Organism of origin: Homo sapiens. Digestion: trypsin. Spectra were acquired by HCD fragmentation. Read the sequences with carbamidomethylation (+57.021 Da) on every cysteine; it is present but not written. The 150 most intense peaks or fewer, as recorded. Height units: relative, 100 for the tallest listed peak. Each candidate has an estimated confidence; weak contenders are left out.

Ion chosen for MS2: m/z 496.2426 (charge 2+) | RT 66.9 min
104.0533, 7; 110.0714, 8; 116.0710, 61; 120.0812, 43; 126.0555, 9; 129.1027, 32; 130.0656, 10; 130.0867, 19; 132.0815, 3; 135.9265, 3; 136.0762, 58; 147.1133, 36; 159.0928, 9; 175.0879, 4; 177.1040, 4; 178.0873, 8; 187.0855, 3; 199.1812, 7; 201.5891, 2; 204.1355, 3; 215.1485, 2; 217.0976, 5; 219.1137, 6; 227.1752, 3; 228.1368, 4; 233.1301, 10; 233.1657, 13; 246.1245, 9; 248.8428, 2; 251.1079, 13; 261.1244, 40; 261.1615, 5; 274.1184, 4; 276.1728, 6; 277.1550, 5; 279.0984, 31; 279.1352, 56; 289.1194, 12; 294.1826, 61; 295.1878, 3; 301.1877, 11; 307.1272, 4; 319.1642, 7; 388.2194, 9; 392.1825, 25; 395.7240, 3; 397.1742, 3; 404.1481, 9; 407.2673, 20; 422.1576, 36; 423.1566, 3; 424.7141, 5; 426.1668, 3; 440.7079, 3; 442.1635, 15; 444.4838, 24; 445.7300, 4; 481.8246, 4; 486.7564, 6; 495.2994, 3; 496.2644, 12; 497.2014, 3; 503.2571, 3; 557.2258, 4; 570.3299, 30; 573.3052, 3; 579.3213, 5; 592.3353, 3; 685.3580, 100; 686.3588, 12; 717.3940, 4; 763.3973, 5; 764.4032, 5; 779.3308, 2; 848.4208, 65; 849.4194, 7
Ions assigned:
147.1133  y1 +K
294.1826  y2 +F
407.2673  y3 +L
570.3299  y4 +Y
685.3580  y5 +D
848.4208  y6 +Y
424.7141  y6++
307.1272  b2 +[Acetyl]-TY
422.1576  b3 +D
129.1027  y1-H2O
130.0867  y1-NH3
276.1728  y2-H2O
277.1550  y2-NH3
289.1194  b2-H2O
404.1481  b3-H2O
116.0710  a1
279.1352  a2
233.1657  LF-CO internal
261.1615  LF internal
279.0984  YD internal
392.1825  DYL internal
442.1635  YDY internal
120.0812  F immonium
136.0762  Y immonium
295.1878  y2 13C
686.3588  y5 13C
849.4194  y6 13C
Candidate: [Acetyl]-TYDYLFK
Confidence: near certain
Close rivals: none in contention
Modified residues: acetylation on the N-terminus
Calculated monoisotopic mass: 990.4698 Da
Share of listed intensity explained: 71%
Backbone bonds with an ion: 6 of 6
Precursor neutral mass: 990.471 Da
Order taken from the database: none